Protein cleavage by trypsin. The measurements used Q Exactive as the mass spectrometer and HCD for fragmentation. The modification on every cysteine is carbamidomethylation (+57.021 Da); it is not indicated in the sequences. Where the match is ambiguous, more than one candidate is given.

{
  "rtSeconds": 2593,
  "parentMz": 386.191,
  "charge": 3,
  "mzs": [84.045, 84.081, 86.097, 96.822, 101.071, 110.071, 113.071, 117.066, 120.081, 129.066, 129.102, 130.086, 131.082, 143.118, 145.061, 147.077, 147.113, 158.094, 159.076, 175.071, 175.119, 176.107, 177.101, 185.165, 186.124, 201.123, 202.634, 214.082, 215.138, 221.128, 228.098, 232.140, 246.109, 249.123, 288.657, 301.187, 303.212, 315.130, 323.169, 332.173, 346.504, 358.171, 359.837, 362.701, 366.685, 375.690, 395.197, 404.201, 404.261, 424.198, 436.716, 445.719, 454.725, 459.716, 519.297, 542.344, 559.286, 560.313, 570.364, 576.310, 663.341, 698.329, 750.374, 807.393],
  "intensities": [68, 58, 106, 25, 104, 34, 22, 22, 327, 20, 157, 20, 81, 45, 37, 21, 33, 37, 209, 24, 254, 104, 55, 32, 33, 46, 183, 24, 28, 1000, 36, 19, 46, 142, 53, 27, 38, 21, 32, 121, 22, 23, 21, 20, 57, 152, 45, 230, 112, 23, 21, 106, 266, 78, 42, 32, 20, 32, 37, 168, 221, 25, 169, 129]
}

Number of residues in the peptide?
Peptide length = 11 residues.

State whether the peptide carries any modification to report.
Negative.

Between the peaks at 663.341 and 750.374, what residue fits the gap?
It works out to 87.033, which fits serine (S) (residue mass 87.032).

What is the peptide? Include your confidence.
TFTGSSGDTKR [confident]

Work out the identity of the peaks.
* 84.081 = imm. K-NH3
* 117.066 = internal GS-CO
* 120.081 = imm. F
* 131.082 = internal TG-CO
* 145.061 = internal GS
* 147.077 = internal SS-CO
* 158.094 = y1-NH3
* 159.076 = internal TG
* 175.071 = internal SS
* 175.119 = y1
* 202.634 = y3 2+
* 221.128 = a2
* 228.098 = internal TGS-H2O
* 246.109 = internal TGS
* 249.123 = b2
* 288.657 = y5 2+
* 303.212 = y2
* 323.169 = y6-H2O 2+
* 332.173 = y6 2+
* 366.685 = y7-H2O 2+
* 375.690 = y7 2+
* 395.197 = y8-H2O 2+
* 404.201 = y8 2+
* 404.261 = y3
* 445.719 = y9-H2O 2+
* 454.725 = y9 2+
* 559.286 = y5-NH3
* 576.310 = y5
* 663.341 = y6
* 750.374 = y7
* 807.393 = y8

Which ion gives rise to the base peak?
m/z 221.128 is due to a2, that is, the first 2 residues (TF), charge 1+, minus CO.

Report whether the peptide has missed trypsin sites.
No cut occurred after K10, so the count is 1.